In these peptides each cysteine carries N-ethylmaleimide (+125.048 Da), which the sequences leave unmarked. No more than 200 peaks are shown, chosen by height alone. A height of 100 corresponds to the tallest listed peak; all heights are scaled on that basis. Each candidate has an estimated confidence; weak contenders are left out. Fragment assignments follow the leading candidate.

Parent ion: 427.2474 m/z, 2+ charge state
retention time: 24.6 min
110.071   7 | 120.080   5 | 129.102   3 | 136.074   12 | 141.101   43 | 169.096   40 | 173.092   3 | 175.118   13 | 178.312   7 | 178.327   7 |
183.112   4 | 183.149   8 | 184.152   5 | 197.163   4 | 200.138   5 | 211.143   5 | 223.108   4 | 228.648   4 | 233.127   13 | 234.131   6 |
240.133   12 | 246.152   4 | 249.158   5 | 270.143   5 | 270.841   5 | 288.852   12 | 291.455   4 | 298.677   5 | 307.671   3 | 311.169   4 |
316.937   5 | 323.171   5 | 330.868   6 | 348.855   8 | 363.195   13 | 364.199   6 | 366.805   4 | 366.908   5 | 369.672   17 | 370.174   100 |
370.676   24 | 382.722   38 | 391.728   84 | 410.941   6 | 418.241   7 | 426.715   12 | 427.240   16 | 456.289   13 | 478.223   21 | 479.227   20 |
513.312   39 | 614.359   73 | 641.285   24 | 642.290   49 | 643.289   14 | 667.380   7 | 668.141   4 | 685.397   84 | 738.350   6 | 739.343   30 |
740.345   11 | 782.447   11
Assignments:
m/z 175.118: y1 +R
m/z 246.152: y2 +A
m/z 456.289: y4 +PL
m/z 228.648: y4(2+)
m/z 513.312: y5 +G
m/z 614.359: y6 +T
m/z 685.397: y7 +A
m/z 782.447: y8 +P
m/z 391.728: y8(2+)
m/z 169.096: b2 +AP
m/z 240.133: b3 +A
m/z 298.677: y6-H2O(2+)
m/z 667.380: y7-H2O
m/z 382.722: y8-H2O(2+)
m/z 323.171: b4-H2O
m/z 141.101: a2
m/z 418.241: precursor-H2O(2+)
m/z 173.092: int. AT
m/z 183.149: int. PL-CO
m/z 211.143: int. PL
m/z 270.143: int. PAT
Top hit: APATGPLAR [99%]
Mods: none
Intensity explained: 49%
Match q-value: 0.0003
Neutral mass: 852.480 Da

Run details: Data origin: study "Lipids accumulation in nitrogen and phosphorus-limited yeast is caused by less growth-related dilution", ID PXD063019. Species in the dataset: Yarrowia lipolytica and Rhodotorula toruloides. Sample details: strain: IFO0880; material: cells; method: label-free data-dependent acquisition, Orbitrap Fusion Lumos. The proteins were cleaved with trypsin. Dissociation method: HCD.